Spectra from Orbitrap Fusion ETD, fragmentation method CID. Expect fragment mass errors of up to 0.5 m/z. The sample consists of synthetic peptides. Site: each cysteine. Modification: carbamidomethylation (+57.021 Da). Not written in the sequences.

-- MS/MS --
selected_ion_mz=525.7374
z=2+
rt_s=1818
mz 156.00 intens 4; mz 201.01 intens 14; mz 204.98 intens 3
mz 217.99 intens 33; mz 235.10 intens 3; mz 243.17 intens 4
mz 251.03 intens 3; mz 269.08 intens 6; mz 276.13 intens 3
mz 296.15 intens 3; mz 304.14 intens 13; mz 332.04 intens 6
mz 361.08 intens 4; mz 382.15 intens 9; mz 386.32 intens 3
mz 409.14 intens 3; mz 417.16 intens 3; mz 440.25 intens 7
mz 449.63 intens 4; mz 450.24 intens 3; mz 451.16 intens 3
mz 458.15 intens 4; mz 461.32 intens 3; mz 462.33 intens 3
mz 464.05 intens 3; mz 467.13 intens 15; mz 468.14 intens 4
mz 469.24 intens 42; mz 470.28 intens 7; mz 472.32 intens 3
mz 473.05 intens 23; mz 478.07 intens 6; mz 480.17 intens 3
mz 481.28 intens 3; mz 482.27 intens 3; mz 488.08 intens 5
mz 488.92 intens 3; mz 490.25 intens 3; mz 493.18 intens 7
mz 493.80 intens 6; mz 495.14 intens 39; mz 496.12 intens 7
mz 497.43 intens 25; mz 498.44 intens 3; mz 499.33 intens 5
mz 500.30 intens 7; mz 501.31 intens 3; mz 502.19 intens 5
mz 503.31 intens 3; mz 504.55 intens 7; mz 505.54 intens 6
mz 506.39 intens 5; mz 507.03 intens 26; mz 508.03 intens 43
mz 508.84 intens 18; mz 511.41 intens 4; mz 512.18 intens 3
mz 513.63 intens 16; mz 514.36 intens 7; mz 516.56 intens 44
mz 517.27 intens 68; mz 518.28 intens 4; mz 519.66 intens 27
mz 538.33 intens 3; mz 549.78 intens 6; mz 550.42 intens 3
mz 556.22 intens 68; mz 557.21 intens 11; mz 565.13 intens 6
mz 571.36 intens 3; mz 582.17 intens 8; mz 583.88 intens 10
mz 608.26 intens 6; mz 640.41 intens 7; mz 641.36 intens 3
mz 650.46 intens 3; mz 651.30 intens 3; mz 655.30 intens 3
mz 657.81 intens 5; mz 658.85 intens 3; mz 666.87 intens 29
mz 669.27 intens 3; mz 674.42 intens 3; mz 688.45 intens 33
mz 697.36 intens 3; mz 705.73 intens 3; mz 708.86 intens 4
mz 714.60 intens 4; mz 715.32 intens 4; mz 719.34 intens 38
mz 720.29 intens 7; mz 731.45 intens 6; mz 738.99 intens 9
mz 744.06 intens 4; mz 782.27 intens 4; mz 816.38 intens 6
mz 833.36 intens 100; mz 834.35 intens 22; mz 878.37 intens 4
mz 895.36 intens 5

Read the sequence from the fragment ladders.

The precursor's neutral mass is 1049.460 Da, given m/z 525.7374 and charge 2+.

Starting from water plus a proton (19.018), the y series reads from the C-terminus:
y1 156.00: +136.98 = H
y2 269.08: +113.08 = L/I
y3 382.15: +113.07 = L/I
y4 469.24: +87.09 = S
y5 556.22: +86.98 = S
y6 719.34: +163.12 = Y
y7 833.36: +114.02 = N
The gap from the last y ion to the whole peptide (MH+) is 217.11, which corresponds to possibly C(+57.02) + G (order not shown)

b series, N-terminal end first, starting from the mass of a proton (1.007):
b2 217.99: +216.98 = possibly C(+57.02) + G (order not shown)
b3 332.04: +114.05 = N
b4 495.14: +163.10 = Y
b5 582.17: +87.03 = S
b6 669.27: +87.10 = S
b7 782.27: +113.00 = L/I
b8 895.36: +113.09 = L/I
Going from the last b ion to the whole peptide (MH+ minus water): 137.10 = H

These singly charged ions give only part of the sequence: <216.98>NYSSLLH. Read L as L or I.

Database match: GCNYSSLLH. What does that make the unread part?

Gap 216.98 -> GC[Carbamidomethyl] (217.052)
The peptide's calculated mass is 1049.460 Da.

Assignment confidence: confident
Fragment annotation:
  156.00 y1
  201.01 b2-NH3
  217.99 b2
  269.08 y2
  304.14 a3
  332.04 b3
  382.15 y3
  467.13 a4
  469.24 y4
  470.28 y4+i
  478.07 b4-NH3
  495.14 b4
  496.12 b4+i
  497.43 y8²⁺
  516.56 parent-H2O²⁺
  556.22 y5
  557.21 y5+i
  565.13 b5-NH3
  582.17 b5
  669.27 b6
  719.34 y6
  720.29 y6+i
  782.27 b7
  816.38 y7-NH3
  833.36 y7
  834.35 y7+i
  895.36 b8